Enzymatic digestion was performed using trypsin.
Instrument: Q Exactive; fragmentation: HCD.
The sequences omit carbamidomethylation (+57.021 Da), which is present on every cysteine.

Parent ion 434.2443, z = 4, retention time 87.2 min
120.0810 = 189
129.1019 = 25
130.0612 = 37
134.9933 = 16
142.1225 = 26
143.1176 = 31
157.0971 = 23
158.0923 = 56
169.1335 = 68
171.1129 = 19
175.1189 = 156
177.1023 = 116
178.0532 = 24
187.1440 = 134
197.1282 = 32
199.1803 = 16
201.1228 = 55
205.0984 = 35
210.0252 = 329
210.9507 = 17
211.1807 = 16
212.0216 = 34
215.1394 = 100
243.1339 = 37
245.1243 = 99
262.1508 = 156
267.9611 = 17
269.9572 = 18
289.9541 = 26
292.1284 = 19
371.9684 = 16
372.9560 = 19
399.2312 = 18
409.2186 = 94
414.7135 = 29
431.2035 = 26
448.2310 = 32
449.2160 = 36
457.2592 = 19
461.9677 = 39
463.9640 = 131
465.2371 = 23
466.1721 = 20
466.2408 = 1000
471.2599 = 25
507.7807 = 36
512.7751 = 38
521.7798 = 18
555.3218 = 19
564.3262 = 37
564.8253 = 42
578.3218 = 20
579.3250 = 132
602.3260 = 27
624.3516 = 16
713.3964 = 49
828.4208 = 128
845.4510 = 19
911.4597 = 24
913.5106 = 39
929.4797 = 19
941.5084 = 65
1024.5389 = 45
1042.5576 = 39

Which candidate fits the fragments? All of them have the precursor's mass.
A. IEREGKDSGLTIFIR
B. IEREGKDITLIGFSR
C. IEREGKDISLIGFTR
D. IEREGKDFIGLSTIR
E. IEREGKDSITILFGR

The answer is B, IEREGKDITLIGFSR. How many b and y ions match? 6 for A, 15 for B, 8 for C, 6 for D and 6 for E.

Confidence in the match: 99%
Ion assignments: 175.1189 = y1 | 262.1508 = y2 | 409.2186 = y3 | 466.2408 = y4 | 579.3250 = y5 | 243.1339 = b2 | 399.2312 = b3 | 713.3964 = b6 | 828.4208 = b7 | 414.7135 = b7(2+) | 941.5084 = b8 | 471.2599 = b8(2+) | 1042.5576 = b9 | 521.7798 = b9(2+) | 578.3218 = b10(2+) | 158.0923 = y1-NH3 | 245.1243 = y2-NH3 | 448.2310 = y4-H2O | 449.2160 = y4-NH3 | 1024.5389 = b9-H2O | 512.7751 = b9-H2O(2+) | 215.1394 = a2 | 913.5106 = a8 | 143.1176 = int(IG-CO) | 171.1129 = int(IG) | 177.1023 = int(GF-CO) | 205.0984 = int(GF) | 292.1284 = int(GFS) | 120.0810 = F immonium